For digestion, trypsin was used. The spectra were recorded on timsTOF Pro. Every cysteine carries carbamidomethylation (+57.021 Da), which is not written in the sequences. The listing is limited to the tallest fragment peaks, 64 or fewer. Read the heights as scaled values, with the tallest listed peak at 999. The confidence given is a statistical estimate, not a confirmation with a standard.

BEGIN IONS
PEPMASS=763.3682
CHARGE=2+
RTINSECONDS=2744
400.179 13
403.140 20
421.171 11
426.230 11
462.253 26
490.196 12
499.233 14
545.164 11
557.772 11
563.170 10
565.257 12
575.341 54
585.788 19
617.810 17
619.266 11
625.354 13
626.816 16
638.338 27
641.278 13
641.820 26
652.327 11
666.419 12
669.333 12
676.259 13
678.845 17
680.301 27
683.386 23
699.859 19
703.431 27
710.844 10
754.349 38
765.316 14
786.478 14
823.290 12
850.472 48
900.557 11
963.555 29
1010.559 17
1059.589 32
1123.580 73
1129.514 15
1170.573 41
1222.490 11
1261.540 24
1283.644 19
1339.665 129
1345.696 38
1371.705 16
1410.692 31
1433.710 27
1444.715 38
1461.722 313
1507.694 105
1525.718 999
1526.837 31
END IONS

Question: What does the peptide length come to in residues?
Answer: A total of 13 residues.

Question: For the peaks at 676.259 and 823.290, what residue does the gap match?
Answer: The match is methionine (M) with oxidation: gap 147.031, residue mass 147.035.

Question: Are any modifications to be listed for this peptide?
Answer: Yes. Modification list: oxidation on M7.

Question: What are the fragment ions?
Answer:
  462.253 y4
  575.341 y5
  703.431 y6
  850.472 y7
  963.555 y8
  1123.580 y9
  626.816 y10²⁺
  1339.665 y11
  1410.692 y12
  403.140 b4
  563.170 b5
  676.259 b6
  823.290 b7
  1059.589 y9-CH4SO
  617.810 y10-H2O²⁺
  545.164 b5-H2O
  1129.514 b10-CH4SO
  754.349 precursor-H2O²⁺
  1525.718 precursor
  490.196 internal SECL

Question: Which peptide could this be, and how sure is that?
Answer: DASECLM(+15.99)KLESVK - 0.99

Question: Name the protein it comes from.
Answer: Vitellogenin (vtg1, Q92093, Oncorhynchus mykiss), residues 1566 to 1578; it is shared, with other genes numbering 33.

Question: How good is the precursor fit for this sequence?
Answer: That is an error of +3.6 ppm, since the calculated m/z is 763.3655.

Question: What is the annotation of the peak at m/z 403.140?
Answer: Ion b4 is the peak at m/z 403.140: the first 4 residues (DASE), charge 1+.